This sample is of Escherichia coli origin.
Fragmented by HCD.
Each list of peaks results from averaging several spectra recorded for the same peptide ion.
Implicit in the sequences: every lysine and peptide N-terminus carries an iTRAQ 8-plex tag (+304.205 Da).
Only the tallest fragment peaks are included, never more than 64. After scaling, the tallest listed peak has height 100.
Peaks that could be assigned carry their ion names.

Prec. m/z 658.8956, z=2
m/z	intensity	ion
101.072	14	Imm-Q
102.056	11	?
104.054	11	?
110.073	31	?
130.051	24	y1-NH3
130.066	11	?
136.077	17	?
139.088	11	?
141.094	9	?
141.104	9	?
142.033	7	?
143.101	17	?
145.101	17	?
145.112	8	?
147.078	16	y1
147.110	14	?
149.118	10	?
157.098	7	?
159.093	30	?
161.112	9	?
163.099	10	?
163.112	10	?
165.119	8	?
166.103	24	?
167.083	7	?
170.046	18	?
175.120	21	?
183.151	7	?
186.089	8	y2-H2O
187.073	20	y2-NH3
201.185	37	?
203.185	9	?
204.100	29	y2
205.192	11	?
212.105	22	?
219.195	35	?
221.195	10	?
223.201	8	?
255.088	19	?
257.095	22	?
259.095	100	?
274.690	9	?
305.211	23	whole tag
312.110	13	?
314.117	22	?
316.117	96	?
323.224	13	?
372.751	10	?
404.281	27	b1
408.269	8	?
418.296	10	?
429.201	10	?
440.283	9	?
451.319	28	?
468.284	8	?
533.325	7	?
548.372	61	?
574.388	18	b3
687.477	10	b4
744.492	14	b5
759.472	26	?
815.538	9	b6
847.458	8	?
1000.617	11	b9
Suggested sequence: VAVLGAAGGIGQ (high, 99%)
PTMs: only the fixed ones; Molecular formula: C51[13C]7H101N16[15N]O17; Monoisotopic mass: 1315.7767 Da; Explained intensity: 19%; Bond coverage: 8 of 11; From protein: Malate dehydrogenase (mdh, P61889); Taxon: Escherichia coli; Residues whose order the peaks leave open: A2-V3, A7-G9